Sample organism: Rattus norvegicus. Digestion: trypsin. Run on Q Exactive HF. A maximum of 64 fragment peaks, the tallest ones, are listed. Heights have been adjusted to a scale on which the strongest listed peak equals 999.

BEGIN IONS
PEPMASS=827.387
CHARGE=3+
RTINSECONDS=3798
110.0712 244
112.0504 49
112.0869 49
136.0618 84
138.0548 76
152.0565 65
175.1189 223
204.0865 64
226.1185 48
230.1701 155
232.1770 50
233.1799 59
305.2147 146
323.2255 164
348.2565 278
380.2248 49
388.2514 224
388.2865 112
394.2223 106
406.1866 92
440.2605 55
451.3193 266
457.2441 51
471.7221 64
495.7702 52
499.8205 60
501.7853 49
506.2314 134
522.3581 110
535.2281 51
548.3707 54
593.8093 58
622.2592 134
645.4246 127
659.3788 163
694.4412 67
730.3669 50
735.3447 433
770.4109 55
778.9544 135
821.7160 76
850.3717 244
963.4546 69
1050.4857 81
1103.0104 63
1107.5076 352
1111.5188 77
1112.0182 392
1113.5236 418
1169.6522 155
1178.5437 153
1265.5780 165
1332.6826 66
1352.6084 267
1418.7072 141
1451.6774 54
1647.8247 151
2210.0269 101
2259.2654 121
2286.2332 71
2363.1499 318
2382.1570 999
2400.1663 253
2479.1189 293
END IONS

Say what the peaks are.
175.1189 y1
406.1866 y3
535.2281 y4
622.2592 y5
735.3447 y6
850.3717 y7
963.4546 y8
1050.4857 y9
1107.5076 y10
1178.5437 y11
1265.5780 y12
1352.6084 y13
1451.6774 y14
471.7221 b5++
659.3788 b3-H3PO4
394.2223 b4-H3PO4++
506.2314 b6-H2O++
1111.5188 b7-NH3
1332.6826 b11-H3PO4
1647.8247 b14-H3PO4
821.7160 prec-NH3+++
112.0869 R-NH3 immonium
305.2147 intact tag

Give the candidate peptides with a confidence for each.
[TMTpro]-RES[Phospho]QGSVSSAGSLDLSEAC[Carbamidomethyl]R
Certainty: 0.98
Other candidates: none

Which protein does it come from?
Regulator of G-protein signaling 12 (Rgs12, O08774), residues 932 to 951.

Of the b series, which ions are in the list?
b5.